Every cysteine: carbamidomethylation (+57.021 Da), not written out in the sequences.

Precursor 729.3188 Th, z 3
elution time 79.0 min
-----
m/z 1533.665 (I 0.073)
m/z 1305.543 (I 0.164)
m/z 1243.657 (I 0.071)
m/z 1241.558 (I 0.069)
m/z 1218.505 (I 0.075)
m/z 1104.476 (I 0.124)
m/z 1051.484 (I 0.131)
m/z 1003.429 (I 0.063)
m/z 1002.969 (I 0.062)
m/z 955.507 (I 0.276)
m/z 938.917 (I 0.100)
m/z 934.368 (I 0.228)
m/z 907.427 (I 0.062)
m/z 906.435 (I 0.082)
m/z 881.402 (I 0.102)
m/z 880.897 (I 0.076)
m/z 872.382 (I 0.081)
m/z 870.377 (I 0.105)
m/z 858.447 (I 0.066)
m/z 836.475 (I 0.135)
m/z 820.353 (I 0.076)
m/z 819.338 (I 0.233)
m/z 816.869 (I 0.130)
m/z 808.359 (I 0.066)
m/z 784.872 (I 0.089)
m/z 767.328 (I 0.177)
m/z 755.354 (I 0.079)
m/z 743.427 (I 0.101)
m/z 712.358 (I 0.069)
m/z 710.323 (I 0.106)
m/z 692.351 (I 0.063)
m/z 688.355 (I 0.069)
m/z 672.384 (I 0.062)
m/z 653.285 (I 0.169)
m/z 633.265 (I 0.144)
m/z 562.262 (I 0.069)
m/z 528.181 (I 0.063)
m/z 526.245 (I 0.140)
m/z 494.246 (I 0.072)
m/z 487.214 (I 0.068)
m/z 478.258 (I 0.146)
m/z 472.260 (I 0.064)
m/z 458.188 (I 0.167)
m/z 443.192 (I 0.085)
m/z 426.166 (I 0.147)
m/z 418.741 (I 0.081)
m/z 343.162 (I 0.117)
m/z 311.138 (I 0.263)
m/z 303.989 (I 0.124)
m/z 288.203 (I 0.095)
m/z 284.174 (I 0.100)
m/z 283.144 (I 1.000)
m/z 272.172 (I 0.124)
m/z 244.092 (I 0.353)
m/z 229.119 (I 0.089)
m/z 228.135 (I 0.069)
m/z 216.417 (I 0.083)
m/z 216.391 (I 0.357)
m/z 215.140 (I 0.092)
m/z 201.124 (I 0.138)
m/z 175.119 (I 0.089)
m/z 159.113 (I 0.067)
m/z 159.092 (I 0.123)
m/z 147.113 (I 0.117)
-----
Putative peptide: YFDQVDISNGLDWSM[+15.9949]DHK
Confidence in the match: high
Chemical formula: C96H136N24O33S
Bonds covered: 12 of 17
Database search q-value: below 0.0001
Source protein: Regucalcin (RGN, Q9TTJ5)
Position in protein: 146-163
Species: Bos taurus
Precursor neutral mass: 2184.935 Da
Order not shown by the fragments: Y1-F2, D6-I7, G10-L11, S14-D16
Peak identities:
| m/z | ion |
|---|---|
| 147.113 | y1 |
| 284.174 | y2 |
| 633.265 | y5 |
| 819.338 | y6 |
| 934.368 | y7 |
| 1104.476 | y9 |
| 1218.505 | y10 |
| 1305.543 | y11 |
| 1533.665 | y13 |
| 767.328 | y13^2 |
| 816.869 | y14^2 |
| 880.897 | y15^2 |
| 311.138 | b2 |
| 426.166 | b3 |
| 653.285 | b5 |
| 881.402 | b7 |
| 870.377 | y7-64 |
| 1241.558 | y11-64 |
| 784.872 | y14-64^2 |
| 808.359 | y14-17^2 |
| 872.382 | y15-17^2 |
| 1003.429 | y17-17^2 |
| 283.144 | a2 |
| 201.124 | int IS |
| 228.135 | int QV |
| 229.119 | int DI |
| 244.092 | int DQ |
| 343.162 | int DQV |
| 458.188 | int DQVD |
| 159.092 | immonium W |

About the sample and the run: Sample species: Bos taurus. Sample conditions: material: testes parenchyma. The peptides come from proteins digested with trypsin. The instrument was Q Exactive, and the fragmentation method was HCD.